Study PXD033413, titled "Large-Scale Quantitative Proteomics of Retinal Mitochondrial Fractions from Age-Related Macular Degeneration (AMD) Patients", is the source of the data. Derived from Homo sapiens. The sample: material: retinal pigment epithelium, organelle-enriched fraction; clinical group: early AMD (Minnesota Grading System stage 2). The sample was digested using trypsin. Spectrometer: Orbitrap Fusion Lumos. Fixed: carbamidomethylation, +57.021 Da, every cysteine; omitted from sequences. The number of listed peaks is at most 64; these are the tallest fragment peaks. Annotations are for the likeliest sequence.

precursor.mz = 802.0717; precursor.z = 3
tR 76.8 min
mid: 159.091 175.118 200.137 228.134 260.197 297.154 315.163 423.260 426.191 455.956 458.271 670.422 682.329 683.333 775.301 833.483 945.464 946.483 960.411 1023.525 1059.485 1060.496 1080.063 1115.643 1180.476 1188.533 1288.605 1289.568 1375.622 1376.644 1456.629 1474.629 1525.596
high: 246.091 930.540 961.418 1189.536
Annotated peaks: y8 930.540; b2 246.091; b10-NH3 1060.496; y4 458.271; NL internal 228.134; y6 670.422; y19++ 1023.525; y10 1115.643; y1 175.118; y17++ 945.464; b12 1289.568; y20++ 1080.063; b10-H2O 1059.485; y7 833.483; NL-CO internal 200.137
Candidates:
1. MNLGVGAYRDDN(-nh3)GKPYVLPSVR, probability 35%